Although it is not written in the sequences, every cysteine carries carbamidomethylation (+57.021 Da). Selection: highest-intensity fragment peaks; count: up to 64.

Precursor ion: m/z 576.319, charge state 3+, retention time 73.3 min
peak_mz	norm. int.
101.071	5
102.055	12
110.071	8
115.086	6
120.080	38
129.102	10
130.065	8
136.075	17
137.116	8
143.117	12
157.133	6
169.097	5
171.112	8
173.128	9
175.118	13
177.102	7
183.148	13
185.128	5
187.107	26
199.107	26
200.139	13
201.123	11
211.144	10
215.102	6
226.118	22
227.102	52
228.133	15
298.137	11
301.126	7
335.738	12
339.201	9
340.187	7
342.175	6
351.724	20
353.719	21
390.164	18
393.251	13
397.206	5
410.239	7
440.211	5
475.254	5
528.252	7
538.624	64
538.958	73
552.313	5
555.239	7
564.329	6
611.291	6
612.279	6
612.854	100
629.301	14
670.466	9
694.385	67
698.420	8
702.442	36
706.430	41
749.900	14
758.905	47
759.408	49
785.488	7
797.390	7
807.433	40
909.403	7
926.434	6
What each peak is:
y1: 175.118
y5: 670.466
y5++: 335.738
y6: 785.488
y6++: 393.251
y9++: 564.329
y10++: 612.854
y11++: 694.385
y12++: 758.905
y13++: 807.433
y13+++: 538.624
b2: 211.144
b3: 340.187
y12-H2O++: 749.900
a2: 183.148
int. PEY: 390.164
int. PQVD: 440.211
int. PQVDD: 555.239
Q immonium: 101.071
E immonium: 102.055
Y immonium: 136.075
y13+++ iso1: 538.958
y12++ iso1: 759.408
Putative peptide: LPEYPQVDDLLLRR (confidence 99%)
Mods: none
Explained intensity: 53%
Protein: Translation initiation factor eIF2B subunit delta (EIF2B4, Q9UI10)
Residues: 144-157
Protein's organism: Homo sapiens
Observed mass: 1725.935 Da
Order not fixed by the main ion series: Q6-D8, L10-R13

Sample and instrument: The biological source of the sample is Homo sapiens. Experimental condition: extract: whole proteome; method: triplex SILAC (light/medium/heavy), basic reversed-phase fractionation, Q Exactive; silac mix: light lenalidomide 1 uM, medium lenalidomide 10 uM, heavy DMSO; fraction: 13. Protease for the digest: trypsin. Fragmentation technique: HCD.